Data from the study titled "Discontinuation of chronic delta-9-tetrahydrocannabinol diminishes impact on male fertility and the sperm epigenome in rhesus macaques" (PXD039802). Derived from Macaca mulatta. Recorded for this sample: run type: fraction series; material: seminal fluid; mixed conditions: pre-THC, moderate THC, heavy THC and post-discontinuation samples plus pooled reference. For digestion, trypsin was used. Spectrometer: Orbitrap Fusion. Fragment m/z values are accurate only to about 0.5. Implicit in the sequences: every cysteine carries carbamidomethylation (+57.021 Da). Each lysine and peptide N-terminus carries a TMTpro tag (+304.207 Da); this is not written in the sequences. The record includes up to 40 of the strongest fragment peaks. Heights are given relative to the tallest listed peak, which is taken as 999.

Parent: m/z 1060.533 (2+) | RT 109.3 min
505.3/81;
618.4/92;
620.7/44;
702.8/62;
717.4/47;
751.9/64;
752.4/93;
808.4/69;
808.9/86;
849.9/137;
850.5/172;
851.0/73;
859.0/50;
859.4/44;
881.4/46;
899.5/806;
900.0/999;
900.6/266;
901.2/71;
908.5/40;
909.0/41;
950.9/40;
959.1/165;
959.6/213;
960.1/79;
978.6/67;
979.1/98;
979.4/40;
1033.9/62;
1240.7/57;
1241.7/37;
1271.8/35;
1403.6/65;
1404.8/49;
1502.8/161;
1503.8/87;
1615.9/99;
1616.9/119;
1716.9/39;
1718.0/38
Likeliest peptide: QSCAVENFYVLTVTGQ
Probability correct: 90%
Matched intensity: 23%; Backbone bonds with an ion: 6 of 15; Termini: one end was not made by the enzyme; Order not shown by the fragments: Q1-V5, E6-F8, V13-Q16
Annotation: b5 = 850.5 | b10 = 1502.8 | b11 isotope = 1616.9 | b11 = 1615.9 | y6 = 618.4 | b10 isotope = 1503.8 | y5 = 505.3 | b9 = 1403.6 | b8 = 1240.7 | b9 isotope = 1404.8 | y7 = 717.4 | b12 = 1716.9 | b12 isotope = 1718.0 | b8 isotope = 1241.7